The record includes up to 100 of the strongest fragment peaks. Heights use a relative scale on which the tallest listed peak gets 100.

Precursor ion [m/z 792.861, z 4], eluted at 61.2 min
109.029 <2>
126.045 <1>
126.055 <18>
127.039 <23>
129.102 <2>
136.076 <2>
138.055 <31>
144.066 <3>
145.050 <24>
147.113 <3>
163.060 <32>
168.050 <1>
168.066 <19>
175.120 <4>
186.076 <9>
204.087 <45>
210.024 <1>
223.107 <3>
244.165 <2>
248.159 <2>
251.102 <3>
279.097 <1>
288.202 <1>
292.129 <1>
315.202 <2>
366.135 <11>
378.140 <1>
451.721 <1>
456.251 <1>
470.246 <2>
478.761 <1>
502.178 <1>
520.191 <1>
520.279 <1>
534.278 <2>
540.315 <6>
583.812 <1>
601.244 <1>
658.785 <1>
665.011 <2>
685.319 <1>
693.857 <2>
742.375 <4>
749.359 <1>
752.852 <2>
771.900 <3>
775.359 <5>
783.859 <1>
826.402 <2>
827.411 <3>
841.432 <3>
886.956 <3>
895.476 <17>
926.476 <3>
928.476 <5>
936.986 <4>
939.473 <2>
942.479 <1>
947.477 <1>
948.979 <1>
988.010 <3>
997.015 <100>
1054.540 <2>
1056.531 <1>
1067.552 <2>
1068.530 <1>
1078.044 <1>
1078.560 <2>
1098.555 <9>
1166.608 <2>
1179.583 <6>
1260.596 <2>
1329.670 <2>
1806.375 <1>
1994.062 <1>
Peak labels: y1-H2O (129.102), immonium Y (136.076), HexNAc fragment oxonium (138.055), HexNAc fragment oxonium (144.066), y1 (147.113), HexNAc-2H2O oxonium (168.066), HexNAc-H2O oxonium (186.076), HexNAc oxonium (204.087), y2 (248.159), HexHexNAc oxonium (366.135), b8²⁺ (470.246), b9²⁺ (534.278), b10²⁺ (583.812), Y1³⁺ (665.011), b13²⁺ (771.900), b7 (826.402), Y0²⁺ (895.476), b8 (939.473), Y1²⁺ (997.015), b9 (1067.552), Y2²⁺ (1098.555), b10 (1166.608), Y3²⁺ (1179.583), Y4²⁺ (1260.596), b11 (1329.670)
Likeliest peptide: VPTREENLQVYN(HexNAc2Hex6)VTK
Reliability: strong, 90%
Also possible: nothing close
Mods: an N-glycan of composition HexNAc2Hex6 on N12; Formula: C130H214N24O66; Monoisotopic mass: 3167.4127 Da; Intensity explained: 60%; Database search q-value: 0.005; Source protein: Triadin (Trdn, E9Q9K5); Residues: 573-587; Organism: Mus musculus

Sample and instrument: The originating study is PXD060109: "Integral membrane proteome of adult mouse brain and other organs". The sample derives from Mus musculus. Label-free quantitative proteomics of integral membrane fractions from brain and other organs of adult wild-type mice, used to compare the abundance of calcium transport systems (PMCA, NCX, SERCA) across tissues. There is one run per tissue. Recorded for this sample: genotype: wild type; material: skeletal muscle; extract: integral membrane fraction (carbonate-extracted); time: adult. Protease used: trypsin.